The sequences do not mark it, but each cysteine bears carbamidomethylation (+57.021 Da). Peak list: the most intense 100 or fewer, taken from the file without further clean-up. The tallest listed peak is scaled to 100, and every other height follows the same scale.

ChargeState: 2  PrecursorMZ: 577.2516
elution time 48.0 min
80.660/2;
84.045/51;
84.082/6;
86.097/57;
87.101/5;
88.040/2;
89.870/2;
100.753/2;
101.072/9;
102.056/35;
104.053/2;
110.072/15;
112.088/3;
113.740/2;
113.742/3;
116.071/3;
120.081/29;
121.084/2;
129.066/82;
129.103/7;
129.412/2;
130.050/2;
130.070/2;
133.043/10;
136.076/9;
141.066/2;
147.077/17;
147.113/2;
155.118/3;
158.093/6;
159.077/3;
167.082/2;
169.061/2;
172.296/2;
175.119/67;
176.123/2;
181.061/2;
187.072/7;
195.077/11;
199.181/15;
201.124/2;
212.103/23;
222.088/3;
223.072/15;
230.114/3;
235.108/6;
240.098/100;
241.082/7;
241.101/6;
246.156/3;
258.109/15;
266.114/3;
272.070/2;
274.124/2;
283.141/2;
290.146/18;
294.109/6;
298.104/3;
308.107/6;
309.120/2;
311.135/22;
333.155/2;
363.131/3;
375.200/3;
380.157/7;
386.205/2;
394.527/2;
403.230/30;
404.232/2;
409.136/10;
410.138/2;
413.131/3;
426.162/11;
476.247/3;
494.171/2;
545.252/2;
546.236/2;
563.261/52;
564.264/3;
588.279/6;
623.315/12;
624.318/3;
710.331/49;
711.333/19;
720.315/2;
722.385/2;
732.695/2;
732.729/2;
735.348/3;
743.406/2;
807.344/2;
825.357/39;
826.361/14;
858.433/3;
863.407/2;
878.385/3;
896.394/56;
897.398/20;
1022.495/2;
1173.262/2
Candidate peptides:
  EQADFCIDR, near certain
Modifications: only the fixed ones
Precursor error: +1.5 ppm
Explained intensity: 69%
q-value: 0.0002
Observed mass: 1152.489 Da
Fragment matches: b2-18 at 240.10, y1 at 175.12, immonium L/I at 86.10, y7 at 896.39, y4 at 563.26, immonium E-18 at 84.05, y5 at 710.33, y6 at 825.36, a1 at 102.06, y3 at 403.23, immonium F at 120.08, b3-18 at 311.14, y7 M+1 at 897.40, y5 M+1 at 711.33, y2 at 290.15, b2 at 258.11, y6 M+1 at 826.36, b4-18 at 426.16, immonium C(cam) at 133.04, immonium Q at 101.07, int AD at 187.07, b2-17 at 241.08, y1-17 at 158.09, b2-18 M+1 at 241.10, int FC at 308.11, immonium L/I M+1 at 87.10, immonium R-17 at 112.09, int AD-28 at 159.08, y4 M+1 at 564.26, a2 at 230.11, y7-18 at 878.39, immonium D at 88.04, y6-18 at 807.34, y4-17 at 546.24, immonium F M+1 at 121.08, y4-18 at 545.25, y3 M+1 at 404.23, y1 M+1 at 176.12, y3-17 at 386.21, int ADFC at 494.17, int CI at 274.12

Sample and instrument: Protein cleavage by trypsin. The data come from Q Exactive.